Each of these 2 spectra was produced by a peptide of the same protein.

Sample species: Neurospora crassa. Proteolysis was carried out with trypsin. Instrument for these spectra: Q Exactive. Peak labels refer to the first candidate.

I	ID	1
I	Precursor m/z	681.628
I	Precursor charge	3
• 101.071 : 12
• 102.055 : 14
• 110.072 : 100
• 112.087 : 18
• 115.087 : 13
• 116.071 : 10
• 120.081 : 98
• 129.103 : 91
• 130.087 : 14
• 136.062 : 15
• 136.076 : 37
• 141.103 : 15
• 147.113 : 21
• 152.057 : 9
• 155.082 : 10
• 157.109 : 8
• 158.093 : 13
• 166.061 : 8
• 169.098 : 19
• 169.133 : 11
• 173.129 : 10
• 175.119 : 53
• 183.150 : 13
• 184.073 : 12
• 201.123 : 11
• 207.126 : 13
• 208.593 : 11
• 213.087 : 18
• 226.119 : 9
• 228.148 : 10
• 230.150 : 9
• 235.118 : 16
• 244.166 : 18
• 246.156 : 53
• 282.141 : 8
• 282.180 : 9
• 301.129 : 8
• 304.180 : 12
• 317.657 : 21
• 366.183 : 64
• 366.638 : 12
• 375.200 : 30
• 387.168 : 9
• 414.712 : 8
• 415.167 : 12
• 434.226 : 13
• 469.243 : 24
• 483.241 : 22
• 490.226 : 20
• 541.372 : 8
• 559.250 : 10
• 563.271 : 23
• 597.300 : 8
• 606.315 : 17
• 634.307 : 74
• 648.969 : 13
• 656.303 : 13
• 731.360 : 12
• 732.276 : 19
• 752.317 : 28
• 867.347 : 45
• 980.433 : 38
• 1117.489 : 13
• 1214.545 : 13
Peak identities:
y1: 175.119
y2: 246.156
y3: 375.200
y4: 490.226
y6: 752.317
y7: 867.347
y8: 980.433
y9: 1117.489
y9 2+: 559.250
y10: 1214.545
y11 2+: 656.303
b2: 228.148
b6: 732.276
b7 2+: 415.167
y1-H2O: 157.109
y1-NH3: 158.093
b4-H3PO4: 434.226
b5-H3PO4: 563.271
b5-H3PO4 2+: 282.141
b6-H3PO4: 634.307
b6-H3PO4 2+: 317.657
b7-H3PO4: 731.360
b7-H3PO4 2+: 366.183
b8-H3PO4 2+: 414.712
b9-H3PO4 2+: 483.241
b11-H3PO4 2+: 597.300
precursor-H3PO4 3+: 648.969
AP-CO internal: 141.103
AP internal: 169.098
PH-CO internal: 207.126
PH internal: 235.118
E immonium: 102.055
H immonium: 110.072
R-NH3 immonium: 112.087
F immonium: 120.081
Sequences that fit:
* RAHS[+79.9663]EAPPHIDFDDEAR, very high, 99%

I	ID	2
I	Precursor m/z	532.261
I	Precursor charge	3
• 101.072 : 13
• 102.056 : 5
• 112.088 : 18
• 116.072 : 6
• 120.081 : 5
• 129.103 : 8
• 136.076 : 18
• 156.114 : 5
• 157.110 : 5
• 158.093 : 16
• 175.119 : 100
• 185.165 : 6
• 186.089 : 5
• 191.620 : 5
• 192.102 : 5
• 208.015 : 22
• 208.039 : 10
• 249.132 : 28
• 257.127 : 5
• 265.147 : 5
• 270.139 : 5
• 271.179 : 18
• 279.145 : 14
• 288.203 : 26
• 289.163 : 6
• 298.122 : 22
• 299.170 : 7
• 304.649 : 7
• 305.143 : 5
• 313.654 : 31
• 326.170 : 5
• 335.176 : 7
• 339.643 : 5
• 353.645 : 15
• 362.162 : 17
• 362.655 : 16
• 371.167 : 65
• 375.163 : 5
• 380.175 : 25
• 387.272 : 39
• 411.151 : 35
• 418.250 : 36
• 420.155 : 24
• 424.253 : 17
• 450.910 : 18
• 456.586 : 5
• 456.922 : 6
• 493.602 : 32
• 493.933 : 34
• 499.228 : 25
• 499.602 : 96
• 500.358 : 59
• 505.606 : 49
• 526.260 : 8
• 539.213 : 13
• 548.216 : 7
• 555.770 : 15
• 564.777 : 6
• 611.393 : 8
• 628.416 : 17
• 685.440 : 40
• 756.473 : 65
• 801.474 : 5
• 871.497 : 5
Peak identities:
y1: 175.119
y2: 288.203
y3: 387.272
y4: 500.358
y5: 628.416
y6: 685.440
y7: 756.473
y8: 871.497
b4 2+: 279.145
b6 2+: 420.155
b9 2+: 548.216
y1-H2O: 157.110
y1-NH3: 158.093
y2-NH3: 271.179
y5-NH3: 611.393
b4-H2O 2+: 270.139
b5-H3PO4 2+: 313.654
b6-H3PO4 2+: 371.167
b6-H2O 2+: 411.151
b9-H3PO4 2+: 499.228
b9-H2O 2+: 539.213
b10-H3PO4 2+: 555.770
a1: 102.056
precursor-H3PO4 3+: 499.602
precursor-H2O 3+: 526.260
GQ internal: 186.089
AGQ internal: 257.127
GQL internal: 299.170
Q immonium: 101.072
R-NH3 immonium: 112.088
Sequences that fit:
* EDRRS[+79.9663]DAGQLVLR, very high, 99%

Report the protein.
DUF8035 domain-containing protein (NCU00627, Q7SI25).

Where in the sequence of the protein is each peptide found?
EDRRSDAGQLVLR (56-68), RAHSEAPPHIDFDDEAR (310-326).

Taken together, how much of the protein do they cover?
30 out of 569 residues (5%).